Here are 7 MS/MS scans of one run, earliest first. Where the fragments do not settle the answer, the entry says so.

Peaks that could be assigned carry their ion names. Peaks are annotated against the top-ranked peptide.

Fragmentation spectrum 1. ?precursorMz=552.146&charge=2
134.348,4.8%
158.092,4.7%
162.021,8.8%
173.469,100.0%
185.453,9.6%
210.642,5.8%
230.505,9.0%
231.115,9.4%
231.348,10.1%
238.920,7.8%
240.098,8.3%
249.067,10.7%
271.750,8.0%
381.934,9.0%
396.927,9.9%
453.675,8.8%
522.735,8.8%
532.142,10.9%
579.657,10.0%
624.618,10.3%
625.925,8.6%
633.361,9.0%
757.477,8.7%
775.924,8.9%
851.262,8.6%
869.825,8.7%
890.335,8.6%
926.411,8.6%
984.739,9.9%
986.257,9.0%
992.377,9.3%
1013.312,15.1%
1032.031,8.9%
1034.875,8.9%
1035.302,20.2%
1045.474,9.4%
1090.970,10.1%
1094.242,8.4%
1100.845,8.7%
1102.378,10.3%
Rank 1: unassigned

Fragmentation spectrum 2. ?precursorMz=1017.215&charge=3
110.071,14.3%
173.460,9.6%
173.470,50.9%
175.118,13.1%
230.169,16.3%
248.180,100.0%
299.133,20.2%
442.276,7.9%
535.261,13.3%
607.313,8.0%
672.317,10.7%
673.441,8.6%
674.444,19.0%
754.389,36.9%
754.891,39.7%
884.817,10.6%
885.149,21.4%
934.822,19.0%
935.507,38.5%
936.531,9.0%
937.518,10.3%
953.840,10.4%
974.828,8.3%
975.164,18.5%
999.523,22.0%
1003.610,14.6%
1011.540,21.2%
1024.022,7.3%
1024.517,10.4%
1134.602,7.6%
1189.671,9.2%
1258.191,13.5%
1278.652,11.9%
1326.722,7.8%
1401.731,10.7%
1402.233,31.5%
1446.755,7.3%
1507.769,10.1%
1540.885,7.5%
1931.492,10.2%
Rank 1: no reliable match

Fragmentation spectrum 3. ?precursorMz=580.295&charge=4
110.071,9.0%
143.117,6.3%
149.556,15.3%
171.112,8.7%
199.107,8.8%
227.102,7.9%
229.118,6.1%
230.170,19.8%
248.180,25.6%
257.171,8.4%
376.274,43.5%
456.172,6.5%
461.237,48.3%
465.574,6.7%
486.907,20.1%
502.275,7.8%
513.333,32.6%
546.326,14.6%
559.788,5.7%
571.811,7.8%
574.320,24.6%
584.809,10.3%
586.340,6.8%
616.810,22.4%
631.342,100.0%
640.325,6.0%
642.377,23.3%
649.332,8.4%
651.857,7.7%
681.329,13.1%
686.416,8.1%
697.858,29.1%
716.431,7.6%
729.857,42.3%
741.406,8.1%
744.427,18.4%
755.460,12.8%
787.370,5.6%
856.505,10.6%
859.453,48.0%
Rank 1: no peptide assigned

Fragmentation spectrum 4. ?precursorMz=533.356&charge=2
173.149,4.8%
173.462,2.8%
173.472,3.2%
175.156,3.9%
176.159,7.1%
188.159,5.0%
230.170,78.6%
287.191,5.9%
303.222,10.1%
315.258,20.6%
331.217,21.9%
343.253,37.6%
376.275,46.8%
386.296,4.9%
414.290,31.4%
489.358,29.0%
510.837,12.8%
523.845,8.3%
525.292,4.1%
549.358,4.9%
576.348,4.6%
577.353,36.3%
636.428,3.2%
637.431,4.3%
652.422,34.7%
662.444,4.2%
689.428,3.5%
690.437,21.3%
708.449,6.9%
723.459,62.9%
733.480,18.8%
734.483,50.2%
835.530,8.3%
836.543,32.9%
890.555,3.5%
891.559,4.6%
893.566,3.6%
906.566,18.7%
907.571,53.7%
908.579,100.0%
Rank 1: no peptide assigned

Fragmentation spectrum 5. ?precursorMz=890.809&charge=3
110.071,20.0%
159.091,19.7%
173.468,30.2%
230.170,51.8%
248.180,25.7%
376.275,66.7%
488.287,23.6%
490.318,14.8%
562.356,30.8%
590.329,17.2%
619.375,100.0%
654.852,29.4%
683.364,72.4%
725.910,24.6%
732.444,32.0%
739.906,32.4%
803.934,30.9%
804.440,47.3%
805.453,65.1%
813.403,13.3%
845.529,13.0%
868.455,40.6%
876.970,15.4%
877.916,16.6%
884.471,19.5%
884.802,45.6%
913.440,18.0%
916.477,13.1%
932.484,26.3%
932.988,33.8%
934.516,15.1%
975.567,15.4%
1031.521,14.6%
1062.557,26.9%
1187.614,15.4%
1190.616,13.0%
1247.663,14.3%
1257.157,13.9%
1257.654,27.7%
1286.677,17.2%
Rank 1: no confident match

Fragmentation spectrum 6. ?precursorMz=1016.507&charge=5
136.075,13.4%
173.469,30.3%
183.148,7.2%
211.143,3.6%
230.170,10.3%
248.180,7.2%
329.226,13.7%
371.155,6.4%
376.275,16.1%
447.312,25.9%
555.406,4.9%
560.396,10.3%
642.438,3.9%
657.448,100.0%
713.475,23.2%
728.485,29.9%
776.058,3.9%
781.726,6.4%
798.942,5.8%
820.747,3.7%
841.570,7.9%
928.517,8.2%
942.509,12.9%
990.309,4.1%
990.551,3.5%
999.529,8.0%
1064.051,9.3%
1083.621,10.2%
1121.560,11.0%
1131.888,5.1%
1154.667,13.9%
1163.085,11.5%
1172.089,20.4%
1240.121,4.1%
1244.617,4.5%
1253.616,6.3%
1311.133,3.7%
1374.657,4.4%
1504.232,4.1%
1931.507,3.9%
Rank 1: none found

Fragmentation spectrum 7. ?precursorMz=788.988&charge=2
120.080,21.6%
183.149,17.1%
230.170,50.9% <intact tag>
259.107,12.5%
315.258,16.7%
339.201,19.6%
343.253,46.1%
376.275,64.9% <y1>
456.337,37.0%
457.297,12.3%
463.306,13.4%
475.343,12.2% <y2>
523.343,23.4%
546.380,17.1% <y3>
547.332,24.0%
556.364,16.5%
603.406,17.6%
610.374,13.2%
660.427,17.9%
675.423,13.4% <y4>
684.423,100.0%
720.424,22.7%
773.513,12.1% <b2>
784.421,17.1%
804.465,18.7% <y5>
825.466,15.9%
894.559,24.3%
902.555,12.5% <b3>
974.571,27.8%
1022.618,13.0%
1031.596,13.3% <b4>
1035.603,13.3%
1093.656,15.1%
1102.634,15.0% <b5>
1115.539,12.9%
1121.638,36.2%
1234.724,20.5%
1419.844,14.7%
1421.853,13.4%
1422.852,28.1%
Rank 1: (tmt)-WK(tmt)EEAVK(tmt) 0.85
Molecular formula: C65[13C]12H124N13[15N]3O18
Bond coverage: 5 of 6
Source protein: F-box domain-containing protein (CTHT_0028420, G0S7K0)
Order not fixed by the main ion series: W1-K2

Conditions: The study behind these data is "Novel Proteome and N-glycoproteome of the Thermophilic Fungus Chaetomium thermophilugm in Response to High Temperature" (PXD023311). Sample: Thermochaetoides thermophila. Conditions of this sample: strain: CGMCC 3.17990; material: mycelium; medium: CCM medium; time: 3 days growth; temperature: 30, 50 and 55 °C mixed in one TMT set; fraction: 9. Digested with trypsin. The fragmentation method was HCD, and the measurements were made on Q Exactive Plus.